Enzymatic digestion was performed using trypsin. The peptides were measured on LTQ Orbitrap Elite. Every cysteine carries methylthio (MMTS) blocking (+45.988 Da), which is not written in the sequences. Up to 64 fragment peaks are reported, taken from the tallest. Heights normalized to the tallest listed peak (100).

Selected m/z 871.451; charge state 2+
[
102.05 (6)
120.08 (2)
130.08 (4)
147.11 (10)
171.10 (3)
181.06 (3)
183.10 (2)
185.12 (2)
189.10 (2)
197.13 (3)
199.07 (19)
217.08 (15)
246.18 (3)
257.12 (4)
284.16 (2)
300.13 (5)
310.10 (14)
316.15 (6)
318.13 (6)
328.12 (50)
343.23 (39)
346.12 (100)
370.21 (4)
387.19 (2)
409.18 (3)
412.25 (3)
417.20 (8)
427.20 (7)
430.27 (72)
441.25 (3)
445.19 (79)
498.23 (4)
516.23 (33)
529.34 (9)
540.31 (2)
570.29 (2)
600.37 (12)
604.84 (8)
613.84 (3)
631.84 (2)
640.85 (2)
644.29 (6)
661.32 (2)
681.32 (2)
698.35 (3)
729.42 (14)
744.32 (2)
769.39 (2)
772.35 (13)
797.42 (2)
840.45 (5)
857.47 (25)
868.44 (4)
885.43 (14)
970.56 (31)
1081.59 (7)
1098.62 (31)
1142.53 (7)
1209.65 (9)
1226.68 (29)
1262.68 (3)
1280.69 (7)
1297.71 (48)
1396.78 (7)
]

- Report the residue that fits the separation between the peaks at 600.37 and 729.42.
  Peak-to-peak difference 129.05; matches glutamate (E), residue mass 129.04.

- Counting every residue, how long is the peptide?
  It contains 16 residues.

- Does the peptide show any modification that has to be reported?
  Yes. To be listed: acetylation on the N-terminus.

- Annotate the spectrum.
  147.11 [y1 +K]; 246.18 [y2 +V]; 343.23 [y3 +P]; 430.27 [y4 +S]; 529.34 [y5 +V]; 600.37 [y6 +A]; 729.42 [y7 +E]; 857.47 [y8 +Q]; 970.56 [y9 +L]; 1098.62 [y10 +Q]; 1226.68 [y11 +Q]; 613.84 [y11(2+)]; 1297.71 [y12 +A]; 1396.78 [y13 +V]; 217.08 [b2 +[Acetyl]-SS]; 346.12 [b3 +E]; 445.19 [b4 +V]; 516.23 [b5 +A]; 644.29 [b6 +Q]; 772.35 [b7 +Q]; 885.43 [b8 +L]; 1142.53 [b10 +QE]; 412.25 [y4-18]; 840.45 [y8-17]; 1081.59 [y10-17]; 1209.65 [y11-17]; 604.84 [y11-18(2+)]; 1280.69 [y12-17]; 640.85 [y12-17(2+)]; 199.07 [b2-18]; 102.05 [a1]; 318.13 [a3]; 417.20 [a4]; 197.13 [int. PV]; 257.12 [int. QQ]; 316.15 [int. SEV]; 370.21 [int. QQL]; 441.25 [int. AQQL]

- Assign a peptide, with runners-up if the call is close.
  {"[Acetyl]-SSEVAQQLQEAVSPVK": 0.99}

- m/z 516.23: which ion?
  The peak at m/z 516.23 is the ion b5, which here means the first 5 residues (SSEVA), charge 1+.

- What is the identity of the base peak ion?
  m/z: 346.12 | Ion: b3 | Description: the first 3 residues (SSE), charge 1+

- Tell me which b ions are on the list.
  b2, b3, b4, b5, b6, b7, b8 and b10.

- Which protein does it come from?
  HYPK_UBA domain-containing protein (HPBE_LOCUS20954, A0A183GF08), residues 2 to 17.